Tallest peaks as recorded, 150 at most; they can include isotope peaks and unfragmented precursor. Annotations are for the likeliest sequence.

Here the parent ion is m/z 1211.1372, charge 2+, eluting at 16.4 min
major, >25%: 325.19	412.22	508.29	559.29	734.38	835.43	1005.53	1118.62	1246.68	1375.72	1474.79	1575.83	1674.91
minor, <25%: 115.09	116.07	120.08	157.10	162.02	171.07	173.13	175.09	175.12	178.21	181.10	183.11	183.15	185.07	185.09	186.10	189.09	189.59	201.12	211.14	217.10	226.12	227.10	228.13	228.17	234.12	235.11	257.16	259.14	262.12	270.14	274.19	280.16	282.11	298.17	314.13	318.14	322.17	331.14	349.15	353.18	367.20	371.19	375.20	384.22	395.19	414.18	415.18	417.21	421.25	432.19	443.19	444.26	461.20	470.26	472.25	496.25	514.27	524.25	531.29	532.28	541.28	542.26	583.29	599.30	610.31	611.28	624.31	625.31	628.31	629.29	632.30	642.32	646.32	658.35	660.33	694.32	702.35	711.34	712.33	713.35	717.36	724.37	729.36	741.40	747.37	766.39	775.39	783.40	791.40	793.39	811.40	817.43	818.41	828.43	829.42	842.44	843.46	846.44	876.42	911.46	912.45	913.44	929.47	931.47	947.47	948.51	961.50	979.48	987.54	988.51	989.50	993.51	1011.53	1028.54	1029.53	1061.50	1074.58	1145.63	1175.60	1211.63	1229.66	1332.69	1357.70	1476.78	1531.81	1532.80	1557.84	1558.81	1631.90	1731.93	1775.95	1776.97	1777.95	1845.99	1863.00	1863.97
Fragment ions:
1575.83: y14
1005.53: y9
1375.72: y12
734.38: y6
835.43: y7
1246.68: y11
412.22: b4
559.29: b5
1118.62: y10
1474.79: y13
325.19: int(PLN)
1674.91: y15
508.29: y4
175.12: y1
280.16: b3-H2O
298.17: b3
157.10: a2
185.09: b2
948.51: y8
729.36: b7-H2O
542.26: b5-NH3
472.25: int(PLNF)
717.36: y6-NH3
531.29: a5
395.19: b4-NH3
1229.66: y11-NH3
1357.70: y12-H2O
929.47: b9-H2O
818.41: y7-NH3
262.12: int(NF)
211.14: int(PL)
1775.95: y16
846.44: b8
183.15: int(PL-CO)
828.43: b8-H2O
541.28: b5-H2O
747.37: b7
628.31: b6-H2O
234.12: int(NF-CO)
629.29: b6-NH3
228.13: int(LN)
274.19: y2
646.32: b6
421.25: y3
1558.81: y14-NH3
384.22: a4
988.51: y9-NH3
331.14: int(NFS-H2O)
120.08: immonium F
371.19: int(EQL)
314.13: int(PES)
415.18: int(TPES)
349.15: int(NFS)
470.26: int(VEQL)
461.20: int(PESF)
257.16: y2-NH3
1175.60: b11
227.10: int(PE)
235.11: int(FS)
186.10: b2+i
375.20: int(LNF)
353.18: int(EQL-H2O)
183.11: int(TV-H2O)
201.12: int(TV)
947.47: b9
171.07: int(ST-H2O)
1028.54: b10-H2O
173.13: int(TV-CO)
217.10: int(FS-H2O)
189.09: int(ST)
What it could be:
1. SPLNFSTVTVEQLGITPESFVR: 99%
Mass error: +0.5 ppm; Cleavages seen: 19 of 21; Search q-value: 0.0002; Order taken from the database: S1-P2, P17-E18

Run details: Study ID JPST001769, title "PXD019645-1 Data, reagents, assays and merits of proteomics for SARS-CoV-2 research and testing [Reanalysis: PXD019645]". The proteins were cleaved with trypsin. The experiment used Orbitrap Fusion Lumos as its mass spectrometer.